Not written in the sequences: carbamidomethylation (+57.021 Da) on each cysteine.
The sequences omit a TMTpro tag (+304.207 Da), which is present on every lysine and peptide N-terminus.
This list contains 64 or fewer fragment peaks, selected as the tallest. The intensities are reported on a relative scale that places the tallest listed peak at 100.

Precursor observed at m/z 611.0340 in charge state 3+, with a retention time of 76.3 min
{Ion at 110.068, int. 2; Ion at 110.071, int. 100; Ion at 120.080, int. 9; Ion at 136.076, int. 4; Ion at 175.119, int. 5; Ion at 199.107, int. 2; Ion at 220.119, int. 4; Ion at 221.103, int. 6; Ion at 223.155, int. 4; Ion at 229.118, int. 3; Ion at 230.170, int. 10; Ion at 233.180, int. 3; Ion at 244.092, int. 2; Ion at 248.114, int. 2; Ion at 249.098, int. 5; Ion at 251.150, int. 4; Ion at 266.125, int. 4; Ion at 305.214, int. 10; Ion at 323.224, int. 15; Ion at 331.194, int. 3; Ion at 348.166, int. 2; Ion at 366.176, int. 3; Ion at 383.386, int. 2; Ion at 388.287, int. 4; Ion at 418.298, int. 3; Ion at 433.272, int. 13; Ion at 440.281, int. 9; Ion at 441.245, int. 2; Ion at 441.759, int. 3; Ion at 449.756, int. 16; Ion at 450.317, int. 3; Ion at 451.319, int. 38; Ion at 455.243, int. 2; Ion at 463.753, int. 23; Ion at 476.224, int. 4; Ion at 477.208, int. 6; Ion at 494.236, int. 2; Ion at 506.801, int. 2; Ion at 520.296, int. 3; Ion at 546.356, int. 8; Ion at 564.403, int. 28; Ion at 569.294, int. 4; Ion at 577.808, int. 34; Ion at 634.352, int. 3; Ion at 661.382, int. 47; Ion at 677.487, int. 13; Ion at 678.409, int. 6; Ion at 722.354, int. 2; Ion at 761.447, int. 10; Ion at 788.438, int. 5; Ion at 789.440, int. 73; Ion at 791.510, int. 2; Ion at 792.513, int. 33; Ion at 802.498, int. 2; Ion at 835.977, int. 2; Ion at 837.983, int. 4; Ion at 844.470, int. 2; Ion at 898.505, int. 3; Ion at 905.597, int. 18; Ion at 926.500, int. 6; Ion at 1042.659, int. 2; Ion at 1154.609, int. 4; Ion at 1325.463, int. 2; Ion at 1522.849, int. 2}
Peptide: QLDQHLDLLK (prob. 99%)
PTMs: only the fixed ones; Share of listed intensity explained: 77%; Cleavages seen: 9 of 9; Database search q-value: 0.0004; Source protein: Laminin subunit beta-2 (LAMB2, P55268); Protein positions: 1313-1322; Protein's organism: Homo sapiens
Annotated peaks: 110.07 -> imm H | 223.16 -> int. HL-CO | 229.12 -> int. LD | 244.09 -> int. DQ | 251.15 -> int. HL | 266.13 -> int. QH | 305.21 -> intact tag | 366.18 -> int. HLD | 433.27 -> b1 | 451.32 -> y1 | 455.24 -> b5-NH3++ | 463.75 -> b5++ | 494.24 -> int. LDQH | 520.30 -> b6++ | 546.36 -> b2 | 564.40 -> y2 | 569.29 -> b7-NH3++ | 577.81 -> b7++ | 634.35 -> b8++ | 661.38 -> b3 | 677.49 -> y3 | 761.45 -> a4 | 789.44 -> b4 | 792.51 -> y4 | 898.51 -> a5 | 905.60 -> y5 | 926.50 -> b5 | 1042.66 -> y6 | 1154.61 -> b7

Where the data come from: The specimen is from Homo sapiens. The digest was prepared with trypsin. MS2 spectra: HCD, acquired on Orbitrap Exploris 480.